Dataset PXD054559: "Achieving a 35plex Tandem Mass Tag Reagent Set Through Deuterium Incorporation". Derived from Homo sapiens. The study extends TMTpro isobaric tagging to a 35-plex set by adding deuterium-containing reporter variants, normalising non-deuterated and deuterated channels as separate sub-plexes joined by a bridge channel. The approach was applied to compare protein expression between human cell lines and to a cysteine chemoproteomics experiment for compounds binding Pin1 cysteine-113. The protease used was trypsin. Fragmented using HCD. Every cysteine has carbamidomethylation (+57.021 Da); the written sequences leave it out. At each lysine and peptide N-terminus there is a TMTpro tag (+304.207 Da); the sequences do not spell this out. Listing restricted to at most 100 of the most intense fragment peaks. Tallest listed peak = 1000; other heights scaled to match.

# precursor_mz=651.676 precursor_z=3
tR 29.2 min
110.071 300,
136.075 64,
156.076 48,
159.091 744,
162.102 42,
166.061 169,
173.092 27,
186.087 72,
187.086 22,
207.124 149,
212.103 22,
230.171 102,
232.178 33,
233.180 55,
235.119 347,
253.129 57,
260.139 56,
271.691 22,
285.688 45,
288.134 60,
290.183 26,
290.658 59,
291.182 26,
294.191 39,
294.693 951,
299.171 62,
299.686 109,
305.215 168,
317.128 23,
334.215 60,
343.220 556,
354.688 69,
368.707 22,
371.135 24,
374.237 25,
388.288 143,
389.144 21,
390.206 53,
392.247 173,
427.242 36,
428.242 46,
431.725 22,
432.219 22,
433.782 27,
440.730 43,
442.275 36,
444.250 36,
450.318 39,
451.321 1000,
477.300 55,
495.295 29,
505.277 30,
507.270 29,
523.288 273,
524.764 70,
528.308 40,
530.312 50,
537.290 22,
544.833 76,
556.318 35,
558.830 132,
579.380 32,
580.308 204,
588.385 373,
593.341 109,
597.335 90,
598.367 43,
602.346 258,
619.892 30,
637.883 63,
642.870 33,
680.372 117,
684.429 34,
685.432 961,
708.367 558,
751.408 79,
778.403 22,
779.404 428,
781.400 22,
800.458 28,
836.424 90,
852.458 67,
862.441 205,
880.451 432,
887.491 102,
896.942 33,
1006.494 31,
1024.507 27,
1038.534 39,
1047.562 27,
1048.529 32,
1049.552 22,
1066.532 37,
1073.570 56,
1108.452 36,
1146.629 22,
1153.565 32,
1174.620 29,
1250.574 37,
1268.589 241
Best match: SMGQATWSDPHK
Certainty: 0.99
Calculated monoisotopic mass: 1952.0071 Da
Bonds covered: 11 of 11
Precursor neutral mass: 1952.006 Da
Termini: one end was not made by the enzyme
Order not fixed by the main ion series: none
Labelled peaks: 451.321 (y1 +K) | 588.385 (y2 +H) | 294.693 (y2 2+) | 685.432 (y3 +P) | 343.220 (y3 2+) | 800.458 (y4 +D) | 887.491 (y5 +S) | 444.250 (y5 2+) | 1073.570 (y6 +W) | 537.290 (y6 2+) | 1174.620 (y7 +T) | 392.247 (b1 +S) | 523.288 (b2 +M) | 580.308 (b3 +G) | 708.367 (b4 +Q) | 779.404 (b5 +A) | 880.451 (b6 +T) | 1066.532 (b7 +W) | 1153.565 (b8 +S) | 1268.589 (b9 +D) | 505.277 (b2-H2O) | 862.441 (b6-H2O) | 1048.529 (b7-H2O) | 1250.574 (b9-H2O) | 495.295 (a2) | 680.372 (a4) | 751.408 (a5) | 852.458 (a6) | 1038.534 (a7) | 173.092 (internal AT) | 186.087 (internal GQ) | 207.124 (internal PH-CO) | 235.119 (internal PH) | 260.139 (internal TW-CO) | 288.134 (internal TW) | 317.128 (internal MGQ) | 371.135 (internal WSD-H2O) | 389.144 (internal WSD) | 110.071 (Imm-H) | 159.091 (Imm-W) | 305.215 (intact tag)